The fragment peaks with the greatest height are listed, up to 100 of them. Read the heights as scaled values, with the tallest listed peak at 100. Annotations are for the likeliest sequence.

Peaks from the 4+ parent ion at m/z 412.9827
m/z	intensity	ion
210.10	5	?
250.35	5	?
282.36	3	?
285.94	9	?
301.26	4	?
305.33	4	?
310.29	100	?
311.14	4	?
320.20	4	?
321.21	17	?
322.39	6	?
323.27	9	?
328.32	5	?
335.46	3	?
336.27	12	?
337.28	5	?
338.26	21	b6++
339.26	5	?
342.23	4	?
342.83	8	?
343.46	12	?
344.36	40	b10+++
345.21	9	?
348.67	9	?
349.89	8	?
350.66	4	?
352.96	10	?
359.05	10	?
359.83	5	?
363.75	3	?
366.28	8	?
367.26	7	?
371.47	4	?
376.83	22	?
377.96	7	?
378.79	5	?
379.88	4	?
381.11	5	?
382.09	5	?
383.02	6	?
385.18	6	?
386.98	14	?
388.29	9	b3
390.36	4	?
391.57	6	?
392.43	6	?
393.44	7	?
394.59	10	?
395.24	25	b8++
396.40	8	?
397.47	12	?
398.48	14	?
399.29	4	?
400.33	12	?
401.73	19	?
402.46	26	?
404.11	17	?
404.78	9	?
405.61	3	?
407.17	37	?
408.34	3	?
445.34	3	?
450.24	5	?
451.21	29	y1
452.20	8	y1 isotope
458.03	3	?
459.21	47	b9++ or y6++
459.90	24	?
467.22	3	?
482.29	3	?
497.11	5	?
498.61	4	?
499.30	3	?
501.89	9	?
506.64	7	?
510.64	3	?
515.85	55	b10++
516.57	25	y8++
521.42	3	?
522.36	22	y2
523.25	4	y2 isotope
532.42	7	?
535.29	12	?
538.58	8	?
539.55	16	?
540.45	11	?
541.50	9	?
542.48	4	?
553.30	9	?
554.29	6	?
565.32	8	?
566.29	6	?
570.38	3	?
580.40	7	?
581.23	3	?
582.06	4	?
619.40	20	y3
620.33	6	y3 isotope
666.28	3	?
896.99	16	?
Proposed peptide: HHIETGGGQLPAK[TMTpro] [99%]
PTMs: a TMTpro tag on K13
Chemical formula: C66[13C]7H118N20[15N]2O21
Monoisotopic mass: 1647.9017 Da
Mass error: -0.0 ppm
Cleavages seen: 7 of 12
Protein match: Stalled ribosome sensor GCN1 (GCN1, Q92616)
Location: 2538-2550
Organism: Homo sapiens
Measured neutral mass: 1647.902 Da

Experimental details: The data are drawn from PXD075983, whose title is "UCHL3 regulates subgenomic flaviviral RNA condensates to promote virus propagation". Organism: Homo sapiens. Experimental condition: strain: HEK293; material: streptavidin pulldown of cell lysate; extract: biotinylated proteins (BASU proximity labelling, streptavidin enrichment); mixed conditions: ZIKV sfRNA-BoxB or control RNA motif, Zika virus or mock infection. The proteins had been digested by trypsin. The spectra come from Q Exactive HF, and fragmentation was by CID. The fragment scans are low resolution (about ±0.5 m/z).